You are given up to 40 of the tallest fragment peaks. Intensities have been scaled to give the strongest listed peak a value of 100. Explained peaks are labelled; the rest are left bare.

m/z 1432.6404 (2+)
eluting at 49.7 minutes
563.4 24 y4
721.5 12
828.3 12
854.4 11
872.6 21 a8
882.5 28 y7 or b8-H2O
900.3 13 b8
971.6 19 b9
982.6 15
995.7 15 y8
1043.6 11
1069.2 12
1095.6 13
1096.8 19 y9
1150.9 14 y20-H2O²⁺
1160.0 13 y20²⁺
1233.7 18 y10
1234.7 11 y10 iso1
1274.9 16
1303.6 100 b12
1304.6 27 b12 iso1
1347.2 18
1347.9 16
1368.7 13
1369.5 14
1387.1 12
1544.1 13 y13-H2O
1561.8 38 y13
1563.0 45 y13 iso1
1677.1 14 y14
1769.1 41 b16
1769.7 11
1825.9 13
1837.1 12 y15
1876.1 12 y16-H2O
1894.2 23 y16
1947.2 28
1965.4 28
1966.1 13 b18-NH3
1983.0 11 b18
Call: TC[Carbamidomethyl]VADESHAGC[Carbamidomethyl]DKSLHTLFGDE[Methyl]LC[Carbamidomethyl]K (60%) or TC[Carbamidomethyl]VADESHAGC[Carbamidomethyl]DKSLHTLFGD[Methyl]ELC[Carbamidomethyl]K (25%) or other (15%)
The fragments leave the site open.

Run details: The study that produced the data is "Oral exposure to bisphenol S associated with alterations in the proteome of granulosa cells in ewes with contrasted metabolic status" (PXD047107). Species sampled: Ovis aries. The study examines how chronic oral bisphenol S exposure (0 or 50 µg/kg/day) affects the granulosa cell proteome of ewes on restricted or well-fed diets, in a 2x2 design with 4 pooled biological replicates per group. Conditions of this sample: strain: Ile-de-France; material: granulosa cells from preovulatory follicles; fraction: gel band 2. Proteins were digested with trypsin. Which instrument? LTQ Orbitrap Velos. Fragments were measured at unit resolution, so match them within 0.5 m/z.